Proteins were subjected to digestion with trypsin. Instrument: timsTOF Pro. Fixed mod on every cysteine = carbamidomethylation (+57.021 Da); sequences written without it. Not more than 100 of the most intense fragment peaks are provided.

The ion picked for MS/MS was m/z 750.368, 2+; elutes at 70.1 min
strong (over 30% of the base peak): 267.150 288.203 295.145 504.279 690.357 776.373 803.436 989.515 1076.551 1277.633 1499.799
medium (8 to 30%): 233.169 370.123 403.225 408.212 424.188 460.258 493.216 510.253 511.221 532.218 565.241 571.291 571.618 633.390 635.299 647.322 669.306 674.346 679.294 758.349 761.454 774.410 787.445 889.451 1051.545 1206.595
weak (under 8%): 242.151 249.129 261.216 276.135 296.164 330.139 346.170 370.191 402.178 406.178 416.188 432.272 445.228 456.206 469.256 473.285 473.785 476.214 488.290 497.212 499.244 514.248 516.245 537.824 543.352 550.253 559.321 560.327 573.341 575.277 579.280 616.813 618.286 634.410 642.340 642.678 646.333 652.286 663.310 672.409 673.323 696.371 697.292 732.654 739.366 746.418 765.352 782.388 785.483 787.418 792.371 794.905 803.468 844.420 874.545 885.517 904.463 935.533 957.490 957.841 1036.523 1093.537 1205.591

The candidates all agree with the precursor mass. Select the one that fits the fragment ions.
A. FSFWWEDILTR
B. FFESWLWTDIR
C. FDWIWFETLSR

Option B, FFESWLWTDIR.

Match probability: 0.99
Assigned peaks: 288.203 = y2, 403.225 = y3, 504.279 = y4, 690.357 = y5, 803.436 = y6, 989.515 = y7, 1076.551 = y8, 1205.591 = y9, 295.145 = b2, 424.188 = b3, 511.221 = b4, 697.292 = b5, 673.323 = y5-NH3, 406.178 = b3-H2O, 493.216 = b4-H2O, 679.294 = b5-H2O, 792.371 = b6-H2O, 267.150 = a2, 669.306 = a5, 516.245 = internal-ESWL